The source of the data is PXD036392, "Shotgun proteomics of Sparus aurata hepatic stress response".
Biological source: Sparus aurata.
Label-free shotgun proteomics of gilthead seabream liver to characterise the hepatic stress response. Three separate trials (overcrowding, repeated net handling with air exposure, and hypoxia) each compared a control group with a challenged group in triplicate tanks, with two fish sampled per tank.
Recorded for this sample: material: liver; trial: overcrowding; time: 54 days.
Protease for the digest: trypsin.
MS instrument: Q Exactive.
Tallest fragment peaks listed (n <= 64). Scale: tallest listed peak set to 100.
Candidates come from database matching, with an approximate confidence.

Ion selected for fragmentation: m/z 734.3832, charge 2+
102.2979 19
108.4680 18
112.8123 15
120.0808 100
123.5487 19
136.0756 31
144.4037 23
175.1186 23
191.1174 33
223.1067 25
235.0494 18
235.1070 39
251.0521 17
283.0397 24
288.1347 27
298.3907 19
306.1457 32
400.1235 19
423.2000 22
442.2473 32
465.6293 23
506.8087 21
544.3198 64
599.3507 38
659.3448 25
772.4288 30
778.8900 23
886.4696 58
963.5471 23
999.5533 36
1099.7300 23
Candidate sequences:
  AFSYINLDGVVGGR - 0.99
PTMs: none
Elemental formula: C66H102N18O20
Calculated monoisotopic mass: 1466.7518 Da
Error: +0.0 ppm
Bond coverage: 7 of 13
Precursor neutral mass: 1466.752 Da
Residues whose order the peaks leave open: A1-S3, G9-G13
Fragment assignments:
120.08 Imm-F
136.08 Imm-Y
175.12 y1
191.12 a2
235.11 int(FS)
288.13 b3-H2O
306.15 b3
544.32 y6
659.34 y7
772.43 y8
886.47 y9
999.55 y10